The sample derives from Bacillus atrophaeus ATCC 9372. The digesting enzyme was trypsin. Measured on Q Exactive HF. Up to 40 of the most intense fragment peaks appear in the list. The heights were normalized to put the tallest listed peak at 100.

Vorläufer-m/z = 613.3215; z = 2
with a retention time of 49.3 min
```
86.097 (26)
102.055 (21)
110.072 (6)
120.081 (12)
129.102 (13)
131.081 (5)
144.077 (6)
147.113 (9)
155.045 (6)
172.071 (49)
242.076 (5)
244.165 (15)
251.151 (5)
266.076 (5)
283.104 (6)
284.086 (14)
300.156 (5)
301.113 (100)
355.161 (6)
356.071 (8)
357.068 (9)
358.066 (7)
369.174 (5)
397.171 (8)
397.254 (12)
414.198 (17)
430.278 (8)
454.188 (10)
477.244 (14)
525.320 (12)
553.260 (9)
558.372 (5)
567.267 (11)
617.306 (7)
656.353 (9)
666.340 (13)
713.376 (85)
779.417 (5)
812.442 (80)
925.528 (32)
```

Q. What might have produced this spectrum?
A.
  NGEIVGMGAHLK | 0.99

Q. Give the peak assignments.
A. 86.097 imm L/I, 102.055 imm E, 110.072 imm H, 129.102 y1-H2O, 144.077 a2, 147.113 y1, 155.045 b2-NH3, 172.071 b2, 251.151 int. HL, 283.104 b3-H2O, 284.086 b3-NH3, 300.156 int. GEI, 301.113 b3, 397.171 b4-NH3, 397.254 y3, 414.198 b4, 553.260 b6-NH3, 656.353 y6, 713.376 y7, 812.442 y8, 925.528 y9

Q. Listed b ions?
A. b2, b3 and b4.

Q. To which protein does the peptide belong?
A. Riboflavin biosynthesis protein RibD (BATR1942_09520, A0ABN3ZES1), residues 33 to 44.